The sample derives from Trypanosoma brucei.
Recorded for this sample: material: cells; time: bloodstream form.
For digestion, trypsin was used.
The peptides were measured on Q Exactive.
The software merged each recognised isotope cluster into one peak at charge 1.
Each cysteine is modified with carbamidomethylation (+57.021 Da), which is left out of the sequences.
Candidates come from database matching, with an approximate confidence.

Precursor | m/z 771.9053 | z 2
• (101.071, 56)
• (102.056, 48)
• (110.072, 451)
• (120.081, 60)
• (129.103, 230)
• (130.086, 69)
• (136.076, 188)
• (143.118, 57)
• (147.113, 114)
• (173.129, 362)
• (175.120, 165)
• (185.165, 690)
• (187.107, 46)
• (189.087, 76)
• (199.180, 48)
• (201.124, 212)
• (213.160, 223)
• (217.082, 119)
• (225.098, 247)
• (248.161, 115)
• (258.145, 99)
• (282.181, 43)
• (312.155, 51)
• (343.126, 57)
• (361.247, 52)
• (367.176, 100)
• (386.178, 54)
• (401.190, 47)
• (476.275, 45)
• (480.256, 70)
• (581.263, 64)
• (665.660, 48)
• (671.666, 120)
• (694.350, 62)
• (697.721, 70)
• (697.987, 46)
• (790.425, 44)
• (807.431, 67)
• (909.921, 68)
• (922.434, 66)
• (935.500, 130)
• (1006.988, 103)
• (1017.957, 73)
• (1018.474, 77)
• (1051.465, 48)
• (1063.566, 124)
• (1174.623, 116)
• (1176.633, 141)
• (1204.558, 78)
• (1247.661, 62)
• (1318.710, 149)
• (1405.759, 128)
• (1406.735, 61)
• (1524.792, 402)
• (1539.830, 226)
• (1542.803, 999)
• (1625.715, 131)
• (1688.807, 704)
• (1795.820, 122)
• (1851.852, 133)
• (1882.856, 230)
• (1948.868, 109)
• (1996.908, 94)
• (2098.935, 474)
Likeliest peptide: HSAALQQIINYER (confidence 0.99)
Error: +0.7 ppm
Backbone bonds with an ion: 10 of 12
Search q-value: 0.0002
Protein match: Ribonucleoside-diphosphate reductase large subunit (RNR1, O15909)
Protein positions: 132-144
Marked peaks:
precursor: 1542.803
Imm-H: 110.072
b2: 225.098
Imm-Y: 136.076
y1: 175.120
y11: 1318.710
y9: 1176.633
y7: 935.500
y12: 1405.759
y8: 1063.566
b4: 367.176
b5: 480.256
y6: 807.431
y4: 581.263
y10: 1247.661
y5: 694.350
Imm-Q: 101.071
Imm-E: 102.056
y6-NH3: 790.425